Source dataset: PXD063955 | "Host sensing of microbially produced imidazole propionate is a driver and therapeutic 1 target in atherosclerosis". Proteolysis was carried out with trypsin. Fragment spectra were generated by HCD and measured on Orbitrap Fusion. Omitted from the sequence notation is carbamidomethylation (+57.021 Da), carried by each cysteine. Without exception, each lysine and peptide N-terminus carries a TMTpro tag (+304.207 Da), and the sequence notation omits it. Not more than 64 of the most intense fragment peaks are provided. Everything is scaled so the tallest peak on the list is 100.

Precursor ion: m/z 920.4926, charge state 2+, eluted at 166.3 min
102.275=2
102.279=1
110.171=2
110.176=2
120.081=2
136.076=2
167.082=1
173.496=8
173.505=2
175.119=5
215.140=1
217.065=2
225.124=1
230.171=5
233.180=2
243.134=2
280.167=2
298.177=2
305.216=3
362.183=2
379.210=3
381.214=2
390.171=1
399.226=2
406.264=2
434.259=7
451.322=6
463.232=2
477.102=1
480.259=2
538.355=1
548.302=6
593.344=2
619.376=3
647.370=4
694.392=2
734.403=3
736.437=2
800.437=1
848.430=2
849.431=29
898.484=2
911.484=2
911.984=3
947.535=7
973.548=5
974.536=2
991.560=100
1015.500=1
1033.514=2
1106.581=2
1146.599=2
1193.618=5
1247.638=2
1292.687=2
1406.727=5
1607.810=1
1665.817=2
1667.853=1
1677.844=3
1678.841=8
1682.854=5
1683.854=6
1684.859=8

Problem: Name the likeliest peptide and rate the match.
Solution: ENVSDPSLTITFGR
Conf.: confident, 99%
Next best: none found

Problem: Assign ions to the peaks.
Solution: 120.081 immonium F, 175.119 y1, 215.140 LT internal, 280.167 PSL-H2O internal, 298.177 PSL internal, 305.216 cleaved tag, 362.183 y3-NH3, 379.210 y3, 399.226 PSLT internal, 406.264 a1, 434.259 b1, 463.232 y4-NH3, 480.259 y4, 548.302 b2, 593.344 y5, 619.376 a3, 647.370 b3, 694.392 y6, 734.403 b4, 849.431 b5, 911.484 precursor-H2O^2+, 911.984 precursor-NH3^2+, 973.548 y9-H2O, 974.536 y9-NH3, 991.560 y9, 1015.500 b7-H2O, 1033.514 b7, 1106.581 y10, 1146.599 b8, 1193.618 y11, 1247.638 b9, 1292.687 y12, 1406.727 y13

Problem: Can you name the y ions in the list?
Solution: y1, y3, y4, y5, y6, y9, y10, y11, y12 and y13.